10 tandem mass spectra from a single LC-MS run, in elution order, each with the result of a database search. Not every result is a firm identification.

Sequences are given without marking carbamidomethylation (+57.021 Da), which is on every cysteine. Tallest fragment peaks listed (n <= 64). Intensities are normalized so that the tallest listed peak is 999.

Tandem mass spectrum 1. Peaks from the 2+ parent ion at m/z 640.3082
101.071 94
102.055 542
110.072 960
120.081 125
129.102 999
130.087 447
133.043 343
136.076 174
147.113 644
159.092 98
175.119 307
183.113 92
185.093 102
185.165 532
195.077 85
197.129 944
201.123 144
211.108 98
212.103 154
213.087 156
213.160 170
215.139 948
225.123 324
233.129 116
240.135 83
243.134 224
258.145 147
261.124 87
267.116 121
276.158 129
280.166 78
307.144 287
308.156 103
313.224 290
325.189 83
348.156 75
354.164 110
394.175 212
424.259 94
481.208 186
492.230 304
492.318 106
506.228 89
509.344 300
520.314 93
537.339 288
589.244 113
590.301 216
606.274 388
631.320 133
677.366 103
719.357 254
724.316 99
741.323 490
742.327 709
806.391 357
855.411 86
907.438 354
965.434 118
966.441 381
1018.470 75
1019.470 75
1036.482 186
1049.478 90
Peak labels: [(147.113, "y1"), (276.158, "y2"), (492.230, "y4"), (606.274, "y5"), (719.357, "y6"), (806.391, "y7"), (907.438, "y8"), (1036.482, "y9"), (243.134, "b2"), (129.102, "y1-H2O"), (130.087, "y1-NH3"), (258.145, "y2-H2O"), (589.244, "y5-NH3"), (1018.470, "y9-H2O"), (225.123, "b2-H2O"), (354.164, "b3-H2O"), (102.055, "a1"), (215.139, "a2"), (1019.470, "y9-H2O isotope")]
Best candidate: ELETSLNSEEK selected as M+1 - 99%
Elemental formula: C52H87N13O24

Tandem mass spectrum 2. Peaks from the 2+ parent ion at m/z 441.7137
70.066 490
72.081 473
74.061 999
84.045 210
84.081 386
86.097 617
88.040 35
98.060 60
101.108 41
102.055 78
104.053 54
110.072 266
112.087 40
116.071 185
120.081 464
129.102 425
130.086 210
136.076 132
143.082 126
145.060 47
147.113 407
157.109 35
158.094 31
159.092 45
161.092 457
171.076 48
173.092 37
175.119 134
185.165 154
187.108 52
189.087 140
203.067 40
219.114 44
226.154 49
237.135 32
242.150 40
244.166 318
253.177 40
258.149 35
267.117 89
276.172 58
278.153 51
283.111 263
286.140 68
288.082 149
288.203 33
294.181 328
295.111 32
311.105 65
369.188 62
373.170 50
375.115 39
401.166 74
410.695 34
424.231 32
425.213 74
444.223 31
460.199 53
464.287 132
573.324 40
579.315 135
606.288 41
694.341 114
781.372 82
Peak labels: [(147.113, "y1"), (294.181, "y2"), (464.287, "y4"), (579.315, "y5"), (694.341, "y6"), (781.372, "y7"), (189.087, "b2"), (129.102, "y1-H2O"), (130.086, "y1-NH3"), (276.172, "y2-H2O"), (171.076, "b2-H2O"), (74.061, "a1"), (161.092, "a2"), (203.067, "int SD"), (286.140, "int N(deam)GL"), (288.082, "int DN(deam)G"), (375.115, "int SDN(deam)G"), (401.166, "int DN(deam)GL"), (84.081, "Imm-K-NH3"), (86.097, "Imm-L/I"), (88.040, "Imm-D"), (101.108, "Imm-K"), (120.081, "Imm-F")]
Best candidate: TSDN(deam)GLFK - 99%
Elemental formula: C38H59N9O15; Mass error: -0.2 ppm

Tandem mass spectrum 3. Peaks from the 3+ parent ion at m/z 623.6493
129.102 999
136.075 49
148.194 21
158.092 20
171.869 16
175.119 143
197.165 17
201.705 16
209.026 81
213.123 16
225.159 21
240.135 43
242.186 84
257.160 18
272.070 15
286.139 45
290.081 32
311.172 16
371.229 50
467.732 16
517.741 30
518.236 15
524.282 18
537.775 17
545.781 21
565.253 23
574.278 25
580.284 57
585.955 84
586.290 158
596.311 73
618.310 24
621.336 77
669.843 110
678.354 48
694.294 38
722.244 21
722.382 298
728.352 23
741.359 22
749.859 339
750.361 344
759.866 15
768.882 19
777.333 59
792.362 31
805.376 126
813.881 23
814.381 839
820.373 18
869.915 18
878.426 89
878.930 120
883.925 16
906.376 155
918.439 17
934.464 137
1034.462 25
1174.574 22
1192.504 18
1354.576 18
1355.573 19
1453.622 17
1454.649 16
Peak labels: [(175.119, "y1"), (524.282, "y4"), (621.336, "y5"), (311.172, "y5++"), (722.382, "y6"), (934.464, "y8"), (467.732, "y8++"), (545.781, "y9++"), (596.311, "y10++"), (669.843, "y11++"), (749.859, "y12++"), (814.381, "y13++"), (878.426, "y14++"), (585.955, "y14+++"), (242.186, "b2"), (371.229, "b3"), (574.278, "b9++"), (158.092, "y1-NH3"), (257.160, "y2-NH3"), (1174.574, "y10-NH3"), (805.376, "y13-H2O++"), (869.915, "y14-NH3++"), (225.159, "b2-NH3"), (286.139, "int TPS"), (290.081, "int Q(deam)C"), (565.253, "int CFTR"), (136.075, "Imm-Y"), (586.290, "y14+++ isotope"), (750.361, "y12++ isotope"), (878.930, "y14++ isotope")]
Best candidate: LKQ(deam)CFTRPDTPSYVR - 99%
Elemental formula: C82H129N23O25S; Mass error: +0.5 ppm

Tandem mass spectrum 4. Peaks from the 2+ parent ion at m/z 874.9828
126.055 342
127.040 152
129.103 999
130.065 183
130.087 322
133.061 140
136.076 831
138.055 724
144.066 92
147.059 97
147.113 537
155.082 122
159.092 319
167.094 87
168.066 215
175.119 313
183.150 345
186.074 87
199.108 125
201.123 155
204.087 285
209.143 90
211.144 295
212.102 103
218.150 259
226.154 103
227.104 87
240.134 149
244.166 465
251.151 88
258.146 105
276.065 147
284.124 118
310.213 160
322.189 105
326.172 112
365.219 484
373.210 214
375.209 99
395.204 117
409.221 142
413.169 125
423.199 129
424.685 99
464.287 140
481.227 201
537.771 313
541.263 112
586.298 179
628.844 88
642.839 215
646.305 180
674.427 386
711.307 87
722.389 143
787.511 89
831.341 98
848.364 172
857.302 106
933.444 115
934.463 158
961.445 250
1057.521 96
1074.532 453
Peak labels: [(147.113, "y1"), (218.150, "y2"), (365.219, "y3"), (464.287, "y4"), (674.427, "y6"), (787.511, "y7"), (423.199, "b4"), (711.307, "b7"), (848.364, "b8"), (424.685, "b8++"), (961.445, "b9"), (481.227, "b9++"), (1074.532, "b10"), (537.771, "b10++"), (586.298, "b11++"), (642.839, "b12++"), (129.103, "y1-H2O"), (130.087, "y1-NH3"), (831.341, "b8-NH3"), (201.123, "a2"), (258.146, "a3"), (395.204, "a4"), (310.213, "int PLV")]
Best candidate: DIGHSNSHLLPLVFAK selected as M+1 - 99%
Elemental formula: C80H126N22O22

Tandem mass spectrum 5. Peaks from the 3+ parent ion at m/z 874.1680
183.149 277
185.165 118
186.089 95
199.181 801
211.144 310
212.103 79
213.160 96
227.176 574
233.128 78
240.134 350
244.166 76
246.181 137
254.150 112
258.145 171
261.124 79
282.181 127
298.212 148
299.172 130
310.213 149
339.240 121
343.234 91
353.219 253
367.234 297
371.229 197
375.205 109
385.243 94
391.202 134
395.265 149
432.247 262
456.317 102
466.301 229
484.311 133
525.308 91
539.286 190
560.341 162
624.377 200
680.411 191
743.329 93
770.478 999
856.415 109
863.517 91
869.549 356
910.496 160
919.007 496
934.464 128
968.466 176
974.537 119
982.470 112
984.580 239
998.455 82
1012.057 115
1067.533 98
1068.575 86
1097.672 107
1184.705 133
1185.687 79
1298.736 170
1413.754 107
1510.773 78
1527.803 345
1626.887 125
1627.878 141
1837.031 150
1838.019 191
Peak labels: [(246.181, "y2"), (432.247, "y4"), (560.341, "y5"), (770.478, "y7"), (869.549, "y8"), (984.580, "y9"), (1097.672, "y10"), (1184.705, "y11"), (1298.736, "y12"), (1413.754, "y13"), (1527.803, "y14"), (1626.887, "y15"), (1837.031, "y17"), (919.007, "y17++"), (227.176, "b2"), (298.212, "b3"), (385.243, "b4"), (484.311, "b5"), (1510.773, "y14-NH3"), (910.496, "y17-NH3++"), (974.537, "y18-NH3++"), (367.234, "b4-H2O"), (466.301, "b5-H2O"), (199.181, "a2"), (456.317, "a5"), (183.149, "int PL-CO"), (185.165, "int VI-CO"), (186.089, "int GQ"), (211.144, "int PL"), (213.160, "int VI"), (240.134, "int ASV-H2O"), (258.145, "int ASV"), (299.172, "int IGQ"), (310.213, "int PLV"), (339.240, "int PLK"), (371.229, "int IASV"), (525.308, "int PLKGE"), (539.286, "int PLVND"), (1627.878, "y15 isotope")]
Best candidate: LIASVIGQPLVNDNSIDVPLKGEVK selected as M+2 - 75%; LIASVIGQ(deam)PLVNDNSIDVPLKGEVK selected as M+1 - 25%

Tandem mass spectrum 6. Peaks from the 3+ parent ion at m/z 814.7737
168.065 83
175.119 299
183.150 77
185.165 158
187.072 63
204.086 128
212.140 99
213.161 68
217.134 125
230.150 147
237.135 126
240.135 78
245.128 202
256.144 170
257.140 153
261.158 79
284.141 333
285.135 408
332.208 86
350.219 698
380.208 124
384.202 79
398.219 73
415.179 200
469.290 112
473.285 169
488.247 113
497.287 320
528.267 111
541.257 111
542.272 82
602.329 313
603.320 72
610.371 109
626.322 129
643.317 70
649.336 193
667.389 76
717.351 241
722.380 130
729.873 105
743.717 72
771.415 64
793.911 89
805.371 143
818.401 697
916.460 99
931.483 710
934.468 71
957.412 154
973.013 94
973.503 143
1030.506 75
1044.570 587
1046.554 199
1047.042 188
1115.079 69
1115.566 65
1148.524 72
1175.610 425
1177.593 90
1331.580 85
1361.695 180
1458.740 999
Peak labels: [(175.119, "y1"), (473.285, "y4"), (602.329, "y5"), (717.351, "y6"), (818.401, "y7"), (931.483, "y8"), (1044.570, "y9"), (1175.610, "y10"), (1361.695, "y11"), (1458.740, "y12"), (729.873, "y12++"), (973.013, "y17++"), (1046.554, "y18++"), (1115.079, "y19++"), (743.717, "y19+++"), (213.161, "b2"), (350.219, "b3"), (497.287, "b4"), (610.371, "b5"), (667.389, "b6"), (332.208, "b3-H2O"), (185.165, "a2"), (469.290, "a4"), (212.140, "int TK-H2O"), (230.150, "int TK"), (237.135, "int VH"), (256.144, "int PW-CO"), (257.140, "int HF-CO"), (261.158, "int FL"), (284.141, "int PW"), (285.135, "int HF"), (384.202, "int VHF"), (398.219, "int HFL"), (415.179, "int PWM"), (528.267, "int PWML")]
Best candidate: IVHFLGSTKPWMLLTDENLAR selected as M+1 - 99%
Elemental formula: C112H177N29O30S

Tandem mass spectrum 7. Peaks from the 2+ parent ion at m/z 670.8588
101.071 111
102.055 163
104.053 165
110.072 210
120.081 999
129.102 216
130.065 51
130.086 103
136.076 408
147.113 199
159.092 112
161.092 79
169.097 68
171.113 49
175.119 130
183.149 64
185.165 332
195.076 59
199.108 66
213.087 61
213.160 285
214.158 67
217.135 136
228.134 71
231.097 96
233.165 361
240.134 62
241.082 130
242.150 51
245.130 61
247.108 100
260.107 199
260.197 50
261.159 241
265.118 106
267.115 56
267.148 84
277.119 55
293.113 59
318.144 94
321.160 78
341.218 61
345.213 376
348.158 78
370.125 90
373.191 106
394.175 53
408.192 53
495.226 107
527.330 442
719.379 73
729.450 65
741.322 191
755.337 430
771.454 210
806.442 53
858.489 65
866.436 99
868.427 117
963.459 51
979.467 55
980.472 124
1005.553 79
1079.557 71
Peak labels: [(147.113, "y1"), (260.197, "y2"), (719.379, "y6"), (866.436, "y7"), (1079.557, "y9"), (261.159, "b2"), (129.102, "y1-H2O"), (130.086, "y1-NH3"), (963.459, "y8-NH3"), (233.165, "a2"), (102.055, "Imm-E"), (120.081, "Imm-F")]
Best candidate: LFVNFGCEILK selected as M+1 - 90%
Elemental formula: C63H98N14O16S

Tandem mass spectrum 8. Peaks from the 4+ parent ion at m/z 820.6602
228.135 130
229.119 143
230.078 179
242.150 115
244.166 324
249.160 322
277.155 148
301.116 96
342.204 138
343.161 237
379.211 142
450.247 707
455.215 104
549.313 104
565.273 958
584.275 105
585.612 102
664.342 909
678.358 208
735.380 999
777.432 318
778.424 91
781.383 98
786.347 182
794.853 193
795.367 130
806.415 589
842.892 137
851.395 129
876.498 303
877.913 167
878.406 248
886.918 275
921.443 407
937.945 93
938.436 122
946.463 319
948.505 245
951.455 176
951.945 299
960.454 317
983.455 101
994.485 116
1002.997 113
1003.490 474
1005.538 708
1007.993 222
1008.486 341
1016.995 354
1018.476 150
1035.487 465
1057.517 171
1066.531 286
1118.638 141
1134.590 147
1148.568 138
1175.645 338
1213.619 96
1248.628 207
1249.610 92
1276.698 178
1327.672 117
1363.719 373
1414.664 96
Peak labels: [(379.211, "y3"), (450.247, "y4"), (565.273, "y5"), (664.342, "y6"), (735.380, "y7"), (806.415, "y8"), (921.443, "y9"), (1035.487, "y10"), (1148.568, "y11"), (242.150, "b2"), (794.853, "b14++"), (851.395, "b15++"), (886.918, "b16++"), (960.454, "b17++"), (1016.995, "b18++"), (1066.531, "b19++"), (1213.619, "y23-H2O++"), (455.215, "b4-NH3"), (786.347, "b14-NH3++"), (842.892, "b15-NH3++"), (877.913, "b16-H2O++"), (878.406, "b16-NH3++"), (951.455, "b17-H2O++"), (951.945, "b17-NH3++"), (1007.993, "b18-H2O++"), (1008.486, "b18-NH3++"), (1057.517, "b19-H2O++"), (228.135, "int LN"), (230.078, "int ND"), (301.116, "int NDA"), (343.161, "int LND")]
Best candidate: QIETFCGKDESVGHIAFLVLNDAAVDAFGR - 99%
Elemental formula: C145H223N39O46S; Mass error: +2.6 ppm

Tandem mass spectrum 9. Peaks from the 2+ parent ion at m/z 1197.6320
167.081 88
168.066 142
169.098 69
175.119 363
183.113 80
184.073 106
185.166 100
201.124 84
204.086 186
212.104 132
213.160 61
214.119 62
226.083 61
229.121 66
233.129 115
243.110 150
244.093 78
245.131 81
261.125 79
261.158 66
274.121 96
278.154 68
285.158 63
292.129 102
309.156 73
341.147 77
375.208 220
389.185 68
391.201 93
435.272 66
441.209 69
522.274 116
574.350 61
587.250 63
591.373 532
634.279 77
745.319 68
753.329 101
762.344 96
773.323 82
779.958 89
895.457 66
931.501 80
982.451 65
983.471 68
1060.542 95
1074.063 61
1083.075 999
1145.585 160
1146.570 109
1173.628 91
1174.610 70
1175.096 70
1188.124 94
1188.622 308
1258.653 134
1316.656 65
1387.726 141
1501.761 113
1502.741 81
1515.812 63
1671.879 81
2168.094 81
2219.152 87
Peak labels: [(175.119, "y1"), (591.373, "y4"), (1083.075, "y17++"), (229.121, "b2"), (634.279, "b5"), (762.344, "b6"), (2219.152, "b18"), (574.350, "y4-NH3"), (931.501, "y7-NH3"), (1060.542, "y8-NH3"), (1173.628, "y9-NH3"), (1515.812, "y12-NH3"), (1074.063, "y17-H2O++"), (745.319, "b6-NH3"), (201.124, "a2"), (1188.124, "prec-H2O++"), (1188.622, "prec-NH3++"), (243.110, "int QN"), (261.158, "int FI"), (292.129, "int YQ")]
Best candidate: IDYQNQVQTLLEEIDFIRR selected as M+1 - 90%
Elemental formula: C106H169N29O34

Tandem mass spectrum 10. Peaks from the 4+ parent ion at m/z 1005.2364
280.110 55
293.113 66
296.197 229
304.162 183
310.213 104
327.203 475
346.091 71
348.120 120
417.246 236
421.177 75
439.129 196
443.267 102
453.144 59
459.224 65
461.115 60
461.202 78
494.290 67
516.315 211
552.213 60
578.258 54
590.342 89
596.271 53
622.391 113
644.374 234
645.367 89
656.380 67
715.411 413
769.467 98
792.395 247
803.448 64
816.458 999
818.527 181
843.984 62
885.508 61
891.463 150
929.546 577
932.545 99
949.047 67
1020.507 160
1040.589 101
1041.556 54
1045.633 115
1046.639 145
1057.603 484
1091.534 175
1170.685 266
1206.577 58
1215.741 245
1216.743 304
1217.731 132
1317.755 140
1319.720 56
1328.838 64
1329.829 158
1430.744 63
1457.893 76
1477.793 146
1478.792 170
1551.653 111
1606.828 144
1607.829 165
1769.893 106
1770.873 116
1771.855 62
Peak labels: [(304.162, "y2"), (417.246, "y3"), (516.315, "y4"), (644.374, "y5"), (715.411, "y6"), (816.458, "y7"), (929.546, "y8"), (1057.603, "y9"), (1170.685, "y10"), (1317.755, "y11"), (1477.793, "y12"), (1606.828, "y13"), (1769.893, "y14"), (327.203, "b3"), (622.391, "b6"), (769.467, "b7"), (293.113, "int YE"), (296.197, "int PVV"), (310.213, "int VIP"), (346.091, "int DDD"), (443.267, "int PVVF"), (453.144, "int YEC"), (461.115, "int DDDD"), (1478.792, "y12 isotope"), (1607.829, "y13 isotope")]
Best candidate: NVIPVVFFSDVEADDDDLEQYECFLQITAQVIER selected as M+1 - 90%
Elemental formula: C179H270N42O61S

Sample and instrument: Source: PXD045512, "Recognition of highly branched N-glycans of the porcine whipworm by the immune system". The sample was prepared from Trichuris suis. The study characterises N-glycans of the porcine whipworm Trichuris suis and tests their recognition by lectins, C-reactive protein and infected pig sera using a natural glycan microarray. The deposited LC-MS/MS run is a proteomic identification of a selected SDS-PAGE gel band from worm material. Digestion enzyme: trypsin. Source instrument: Q Exactive.